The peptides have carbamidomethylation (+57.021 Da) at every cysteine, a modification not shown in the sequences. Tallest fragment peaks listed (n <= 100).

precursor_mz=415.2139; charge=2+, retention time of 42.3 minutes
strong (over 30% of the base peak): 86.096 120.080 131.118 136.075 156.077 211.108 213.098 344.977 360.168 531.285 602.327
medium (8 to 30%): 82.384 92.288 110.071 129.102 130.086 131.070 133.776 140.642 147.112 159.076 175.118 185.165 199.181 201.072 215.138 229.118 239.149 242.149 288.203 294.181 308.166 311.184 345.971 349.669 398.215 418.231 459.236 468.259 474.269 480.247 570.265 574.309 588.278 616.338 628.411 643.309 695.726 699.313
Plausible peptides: {"LQEVFGH": "near certain"}
Monoisotopic mass: 828.4130 Da | Precursor error: +0.3 ppm | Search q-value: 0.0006 | Taxon: Homo sapiens | Order taken from the database: L1-Q2
Annotated peaks:
imm. L/I 86.096
imm. H 110.071
imm. F 120.080
y1+ 156.077
y2+ 213.098
b2+ 242.149
y6-H2O++ 349.669
y3+ 360.168
y4+ 459.236
y5-H2O+ 570.265
y5+ 588.278
y6-NH3+ 699.313

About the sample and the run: Sample species: Homo sapiens. The sample: strain: HEK293T; material: cells; genotype: overexpression of FLAG-tagged LARS; extract: anti-FLAG affinity purification, in-gel digest of LARS band. enzyme=trypsin. Analysis was carried out on Orbitrap Eclipse.